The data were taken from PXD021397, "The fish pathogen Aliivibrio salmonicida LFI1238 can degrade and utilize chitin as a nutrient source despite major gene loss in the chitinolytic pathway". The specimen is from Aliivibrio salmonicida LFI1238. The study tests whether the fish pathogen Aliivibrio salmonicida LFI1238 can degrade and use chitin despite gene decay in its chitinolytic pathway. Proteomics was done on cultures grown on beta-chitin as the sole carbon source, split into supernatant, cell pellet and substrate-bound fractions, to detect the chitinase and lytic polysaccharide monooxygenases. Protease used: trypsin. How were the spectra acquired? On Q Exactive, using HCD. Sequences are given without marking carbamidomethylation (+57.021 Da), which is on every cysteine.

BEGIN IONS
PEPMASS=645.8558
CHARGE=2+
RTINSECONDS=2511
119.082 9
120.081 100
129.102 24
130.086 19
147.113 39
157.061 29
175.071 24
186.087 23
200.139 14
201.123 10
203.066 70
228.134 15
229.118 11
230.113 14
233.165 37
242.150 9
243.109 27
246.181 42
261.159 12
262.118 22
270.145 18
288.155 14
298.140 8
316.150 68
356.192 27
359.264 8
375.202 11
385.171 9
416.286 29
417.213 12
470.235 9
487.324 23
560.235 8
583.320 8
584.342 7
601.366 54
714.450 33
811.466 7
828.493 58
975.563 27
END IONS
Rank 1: SDLFNINAGIVK - 99%
Theoretical neutral mass: 1289.6980 Da; Precursor error: -0.7 ppm; Bond coverage: 10 of 11; Order taken from the database: S1-D2
Assigned peaks: immonium F at 120.081, y1-H2O at 129.102, y1-NH3 at 130.086, y1 at 147.113, a2 at 175.071, int. NA at 186.087, int. NI-CO at 200.139, int. DL-CO at 201.123, b2 at 203.066, int. NI at 228.134, int. DL at 229.118, int. LF-CO at 233.165, int. AGI at 242.150, int. NAG at 243.109, y2 at 246.181, int. LF at 261.159, int. FN at 262.118, a3 at 288.155, b3-H2O at 298.140, b3 at 316.150, int. INAG at 356.192, y3 at 359.264, int. LFN at 375.202, y4 at 416.286, y5 at 487.324, b5-NH3 at 560.235, y6-NH3 at 584.342, y6 at 601.366, y7 at 714.450, y8-NH3 at 811.466, y8 at 828.493, y9 at 975.563